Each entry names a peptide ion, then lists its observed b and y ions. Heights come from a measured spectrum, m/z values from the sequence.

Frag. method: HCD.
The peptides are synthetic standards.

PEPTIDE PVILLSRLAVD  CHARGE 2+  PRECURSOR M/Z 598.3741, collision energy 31
- 134.045 2 y1
- 197.128 100 b2
- 233.113 11 y2
- 310.213 55 b3
- 390.261 11 b7^2
- 423.297 21 b4
- 446.803 14 b8^2
- 482.321 20 b9^2
- 531.855 4 b10^2
- 536.381 5 b5
- 573.336 7 y5
- 660.367 38 y6
- 773.452 56 y7
- 779.514 5 b7
- 886.536 68 y8
- 892.598 5 b8
- 963.635 20 b9
- 999.620 93 y9
- 1062.703 1 b10
- 1098.688 14 y10

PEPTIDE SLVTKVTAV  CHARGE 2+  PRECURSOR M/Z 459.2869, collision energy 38
- 118.086 28 y1
- 189.123 18 y2
- 201.123 100 b2
- 290.171 6 y3
- 300.192 8 b3
- 389.239 4 y4
- 401.239 6 b4
- 517.334 15 y5
- 529.334 14 b5
- 618.382 25 y6
- 628.403 4 b6
- 717.451 11 y7
- 729.451 2 b7

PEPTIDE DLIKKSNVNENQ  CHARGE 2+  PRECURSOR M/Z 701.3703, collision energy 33
- 147.076 55 y1
- 229.118 100 b2
- 261.119 61 y2
- 342.202 22 b3
- 390.162 5 y3
- 449.771 7 b8^2
- 470.297 3 b4
- 504.205 8 y4
- 506.793 9 b9^2
- 530.773 5 y9^2
- 571.314 20 b10^2
- 587.315 8 y10^2
- 598.392 11 b5
- 628.336 25 b11^2
- 643.857 4 y11^2
- 685.424 9 b6
- 799.467 8 b7
- 898.536 16 b8
- 932.443 12 y8
- 1012.579 8 b9
- 1060.538 13 y9
- 1141.621 8 b10
- 1173.622 3 y10
- 1255.664 4 b11

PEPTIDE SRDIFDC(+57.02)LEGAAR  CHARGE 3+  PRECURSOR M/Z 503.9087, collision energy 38
- 159.100 1 y3^2
- 175.119 24 y1
- 244.140 4 b2
- 246.156 10 y2
- 317.193 6 y3
- 359.167 18 b3
- 367.677 4 b6^2
- 374.215 75 y4
- 472.251 27 b4
- 503.257 100 y5
- 616.341 22 y6
- 619.320 19 b5
- 734.347 66 b6
- 776.372 5 y7
- 891.399 2 y8
- 894.377 24 b7
- 1007.461 2 b8

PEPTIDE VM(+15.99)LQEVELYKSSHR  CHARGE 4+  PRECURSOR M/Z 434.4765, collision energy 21
- 175.119 4 y1
- 247.111 5 b2
- 297.500 2 y7^3
- 307.672 2 y5^2
- 360.195 6 b3
- 373.537 6 y9^3
- 389.204 14 y6^2
- 445.746 35 y7^2
- 486.242 5 y4
- 488.254 12 b4
- 496.932 4 y12^3
- 510.267 100 y8^2
- 545.943 3 y13^3
- 559.801 19 y9^2
- 614.337 4 y5
- 617.296 40 b5
- 624.323 10 y10^2
- 625.328 2 b10^2
- 688.352 2 y11^2
- 716.365 5 b6
- 777.400 2 y6
- 845.407 3 b7

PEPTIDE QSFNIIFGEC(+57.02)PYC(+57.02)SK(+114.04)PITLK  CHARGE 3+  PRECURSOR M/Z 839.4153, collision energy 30
- 147.113 26 y1
- 216.098 25 b2
- 260.197 18 y2
- 361.245 42 y3
- 363.166 14 b3
- 477.209 13 b4
- 530.795 15 y8^2
- 571.381 100 y5
- 590.293 25 b5
- 660.853 87 y10^2
- 703.377 13 b6
- 740.868 46 y11^2
- 805.389 10 y12^2
- 813.519 18 y6
- 833.900 30 y13^2
- 900.551 49 y7
- 907.434 65 y14^2
- 963.976 47 y15^2
- 1060.582 55 y8
- 1223.645 26 y9
- 1320.698 87 y10
- 1480.729 16 y11
- 1666.793 12 y13

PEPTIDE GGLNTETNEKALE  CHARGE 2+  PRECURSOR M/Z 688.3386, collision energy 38
- 115.050 11 b2
- 148.060 100 y1
- 228.134 75 b3
- 261.145 62 y2
- 342.177 25 b4
- 443.225 40 b5
- 460.277 59 y4
- 572.267 12 b6
- 589.319 19 y5
- 673.315 35 b7
- 703.362 22 y6
- 804.410 38 y7
- 916.401 15 b9
- 933.452 19 y8
- 1034.500 11 y9
- 1115.533 35 b11

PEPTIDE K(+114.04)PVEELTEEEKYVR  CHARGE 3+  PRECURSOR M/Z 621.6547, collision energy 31
- 175.119 11 y1
- 274.187 6 y2
- 283.176 8 y4^2
- 340.198 9 b2
- 347.698 6 y5^2
- 349.179 2 b5^2
- 412.219 4 y6^2
- 437.251 19 y3
- 439.266 13 b3
- 456.245 4 b7^2
- 476.740 5 y7^2
- 527.264 17 y8^2
- 565.346 17 y4
- 568.309 10 b4
- 583.806 8 y9^2
- 648.328 8 y10^2
- 694.388 23 y5
- 697.352 21 b5
- 712.849 26 y11^2
- 713.857 3 b11^2
- 762.383 34 y12^2
- 795.388 2 b12^2
- 810.436 16 b6
- 810.909 100 y13^2
- 823.431 24 y6
- 911.483 6 b7
- 952.473 23 y7
- 1040.526 7 b8
- 1053.521 25 y8
- 1166.605 9 y9
- 1169.568 4 b9
- 1295.648 6 y10
- 1298.611 3 b10
- 1424.690 7 y11

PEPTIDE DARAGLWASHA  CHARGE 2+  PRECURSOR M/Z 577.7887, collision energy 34
- 187.071 4 b2
- 227.114 99 y2
- 314.146 38 y3
- 343.172 8 b3
- 385.183 11 y4
- 385.701 6 b7^2
- 414.210 2 b4
- 421.219 6 b8^2
- 464.735 4 b9^2
- 471.231 4 b5
- 484.757 6 y9^2
- 520.275 44 y10^2
- 533.265 18 b10^2
- 571.262 7 y5
- 584.315 23 b6
- 741.368 3 y7
- 770.394 31 b7
- 812.405 6 y8
- 841.432 51 b8
- 928.464 100 b9

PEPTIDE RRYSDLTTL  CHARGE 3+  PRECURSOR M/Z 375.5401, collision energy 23
- 132.102 49 y1
- 233.150 13 y2
- 339.670 54 b5^2
- 396.212 21 b6^2
- 446.735 59 b7^2
- 497.259 100 b8^2
- 892.464 1 b7

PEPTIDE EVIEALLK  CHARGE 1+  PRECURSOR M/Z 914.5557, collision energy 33
- 147.113 14 y1
- 229.118 42 b2
- 260.197 27 y2
- 342.202 28 b3
- 373.281 24 y3
- 444.318 25 y4
- 471.245 37 b4
- 542.282 100 b5
- 573.361 18 y5
- 655.366 35 b6

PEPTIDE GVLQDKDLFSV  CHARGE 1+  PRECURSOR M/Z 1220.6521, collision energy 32
- 157.097 7 b2
- 270.181 31 b3
- 398.240 10 b4
- 513.267 19 b5
- 641.362 13 b6
- 708.393 30 y6
- 756.389 100 b7
- 823.420 18 y7
- 869.473 71 b8
- 951.478 9 y8
- 1016.541 53 b9
- 1064.562 10 y9
- 1103.573 11 b10